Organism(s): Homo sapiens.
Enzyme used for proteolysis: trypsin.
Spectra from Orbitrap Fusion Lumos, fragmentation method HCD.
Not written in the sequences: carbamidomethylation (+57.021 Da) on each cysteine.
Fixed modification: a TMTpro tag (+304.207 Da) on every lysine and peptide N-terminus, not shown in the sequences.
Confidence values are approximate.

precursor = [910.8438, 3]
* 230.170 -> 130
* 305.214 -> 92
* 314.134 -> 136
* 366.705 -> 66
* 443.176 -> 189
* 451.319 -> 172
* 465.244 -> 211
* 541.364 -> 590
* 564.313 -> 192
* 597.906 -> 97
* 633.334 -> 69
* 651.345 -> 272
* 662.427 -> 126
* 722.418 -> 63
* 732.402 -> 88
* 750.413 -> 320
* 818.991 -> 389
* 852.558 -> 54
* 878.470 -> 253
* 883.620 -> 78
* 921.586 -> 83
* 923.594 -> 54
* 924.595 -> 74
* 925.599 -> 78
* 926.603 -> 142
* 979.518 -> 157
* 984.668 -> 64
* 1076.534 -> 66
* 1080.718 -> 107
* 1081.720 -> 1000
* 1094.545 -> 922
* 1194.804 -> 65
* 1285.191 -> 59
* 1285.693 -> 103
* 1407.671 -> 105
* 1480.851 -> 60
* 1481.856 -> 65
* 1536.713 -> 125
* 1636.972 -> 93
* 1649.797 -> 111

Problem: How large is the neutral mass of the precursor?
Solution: Computed: 2729.510 Da. Method: (m/z − 1.00728) × 3.

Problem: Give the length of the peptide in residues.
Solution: A total of 16 residues.

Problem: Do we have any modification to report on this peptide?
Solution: None.

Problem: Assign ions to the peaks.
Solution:
cleaved tag 305.214
internal-TDP 314.134
internal-PTDE 443.176
y1 451.319
b1 465.244
y4++ 541.364
b2 564.313
y5++ 597.906
b3-H2O 633.334
b3 651.345
y6++ 662.427
a4 722.418
b4-H2O 732.402
b4 750.413
y9++ 818.991
b5 878.470
y2 883.620
b6 979.518
y3 984.668
b7-H2O 1076.534
y4 1081.720
b7 1094.545
y5 1194.804
b10 1407.671
b11 1536.713
y9 1636.972
b12 1649.797

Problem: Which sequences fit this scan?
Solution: CVSVQTDPTDEIPTKK, very high